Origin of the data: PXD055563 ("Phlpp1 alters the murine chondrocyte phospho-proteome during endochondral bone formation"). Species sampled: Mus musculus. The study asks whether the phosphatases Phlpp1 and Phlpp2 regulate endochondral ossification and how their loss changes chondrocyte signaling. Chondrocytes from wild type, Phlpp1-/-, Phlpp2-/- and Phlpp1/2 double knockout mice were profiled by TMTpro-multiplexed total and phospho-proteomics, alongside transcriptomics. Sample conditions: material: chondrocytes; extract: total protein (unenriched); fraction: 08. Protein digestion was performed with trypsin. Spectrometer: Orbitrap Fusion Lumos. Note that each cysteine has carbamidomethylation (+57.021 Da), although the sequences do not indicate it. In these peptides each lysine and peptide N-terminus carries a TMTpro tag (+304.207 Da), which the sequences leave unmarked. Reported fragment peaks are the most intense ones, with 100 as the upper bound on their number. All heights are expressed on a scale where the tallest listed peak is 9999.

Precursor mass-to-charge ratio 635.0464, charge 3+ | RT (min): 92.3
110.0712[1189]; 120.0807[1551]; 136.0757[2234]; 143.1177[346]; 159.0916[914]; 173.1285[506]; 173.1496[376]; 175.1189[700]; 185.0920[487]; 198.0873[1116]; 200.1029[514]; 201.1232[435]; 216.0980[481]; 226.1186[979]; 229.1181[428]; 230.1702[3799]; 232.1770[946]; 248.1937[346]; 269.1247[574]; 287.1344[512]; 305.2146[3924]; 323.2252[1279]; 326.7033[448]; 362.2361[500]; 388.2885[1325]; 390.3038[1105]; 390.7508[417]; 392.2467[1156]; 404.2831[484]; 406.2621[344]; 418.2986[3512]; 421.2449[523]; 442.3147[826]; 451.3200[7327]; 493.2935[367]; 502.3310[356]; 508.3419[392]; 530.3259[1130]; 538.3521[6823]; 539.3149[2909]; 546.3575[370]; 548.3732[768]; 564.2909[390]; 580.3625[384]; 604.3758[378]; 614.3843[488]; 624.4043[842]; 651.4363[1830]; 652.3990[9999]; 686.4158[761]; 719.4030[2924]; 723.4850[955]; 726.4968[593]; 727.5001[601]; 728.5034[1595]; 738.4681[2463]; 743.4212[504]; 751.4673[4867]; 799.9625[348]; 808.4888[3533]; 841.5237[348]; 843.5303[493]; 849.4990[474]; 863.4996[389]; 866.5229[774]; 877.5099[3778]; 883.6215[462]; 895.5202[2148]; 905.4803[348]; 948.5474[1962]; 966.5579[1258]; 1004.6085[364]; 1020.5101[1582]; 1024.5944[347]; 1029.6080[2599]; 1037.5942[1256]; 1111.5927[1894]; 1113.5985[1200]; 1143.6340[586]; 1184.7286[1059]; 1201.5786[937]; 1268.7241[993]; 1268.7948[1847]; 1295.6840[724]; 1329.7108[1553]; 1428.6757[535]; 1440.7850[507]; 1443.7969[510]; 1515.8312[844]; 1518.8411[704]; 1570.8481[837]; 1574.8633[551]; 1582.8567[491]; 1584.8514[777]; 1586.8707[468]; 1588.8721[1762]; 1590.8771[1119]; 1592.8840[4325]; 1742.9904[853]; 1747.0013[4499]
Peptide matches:
- SFLVGSAAQSLSK - 0.90
Mods: only the fixed ones | Molecular formula: C73[13C]14H145N17[15N]4O25 | Calculated monoisotopic mass: 1902.1072 Da | Precursor mass error: +5.4 ppm | Intensity explained: 46% | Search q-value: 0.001 | Precursor neutral mass: 1902.117 Da | Order not fixed by the main ion series: none
Ion assignments: 451.3200: y1 | 538.3521: y2 | 651.4363: y3 | 738.4681: y4 | 866.5229: y5 | 392.2467: b1 | 539.3149: b2 | 652.3990: b3 | 751.4673: b4 | 808.4888: b5 | 895.5202: b6 | 966.5579: b7 | 1037.5942: b8 | 849.4990: y5-NH3 | 877.5099: b6-H2O | 948.5474: b7-H2O | 624.4043: a3 | 173.1285: int(SL-CO) | 198.0873: int(QS-H2O) | 200.1029: int(AQ) | 201.1232: int(SL) | 216.0980: int(QS) | 269.1247: int(AQS-H2O) | 287.1344: int(AQS) | 120.0807: imm. F | 305.2146: whole tag